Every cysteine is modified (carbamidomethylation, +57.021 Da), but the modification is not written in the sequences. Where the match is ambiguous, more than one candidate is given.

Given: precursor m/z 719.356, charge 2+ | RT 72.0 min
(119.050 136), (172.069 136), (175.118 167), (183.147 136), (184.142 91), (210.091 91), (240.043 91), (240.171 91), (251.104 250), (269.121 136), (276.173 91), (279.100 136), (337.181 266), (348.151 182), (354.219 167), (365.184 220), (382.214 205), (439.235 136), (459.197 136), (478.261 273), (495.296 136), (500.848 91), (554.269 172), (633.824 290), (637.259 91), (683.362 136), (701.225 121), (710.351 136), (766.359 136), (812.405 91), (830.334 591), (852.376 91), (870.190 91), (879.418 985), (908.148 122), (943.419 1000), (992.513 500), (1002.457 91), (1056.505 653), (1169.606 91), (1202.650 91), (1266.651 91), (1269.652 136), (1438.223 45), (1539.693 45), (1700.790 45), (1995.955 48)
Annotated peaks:
y1 +R 175.118
y3 +TY 439.235
y6 +EM(ox)D 830.334
y7 +L 943.419
y8 +I 1056.505
y9 +I 1169.606
y10 +P 1266.651
y10^2+ 633.824
b2 +NG 172.069
b3 +P 269.121
b4 +I 382.214
b5 +I 495.296
y7-CH4SO 879.418
y8-CH4SO 992.513
y10-CH4SO 1202.650
b4-NH3 365.184
b5-NH3 478.261
precursor-H2O^2+ 710.351
Match: NGPIILEM(ox)DTYR
Estimated probability: 0.99
Molecular formula: C62H100N16O21S; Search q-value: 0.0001; Measured neutral mass: 1436.697 Da; Residues the ladder does not order: N1-G2, E7-D9, T10-Y11

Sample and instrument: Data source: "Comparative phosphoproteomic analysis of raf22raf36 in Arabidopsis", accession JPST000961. Sampled organism(s): Arabidopsis thaliana. Phosphopeptide-enriched protein digests from Arabidopsis plants analysed by LC-MS/MS on a TripleTOF 5600. The digestion used trypsin. Spectrometer: TripleTOF 5600.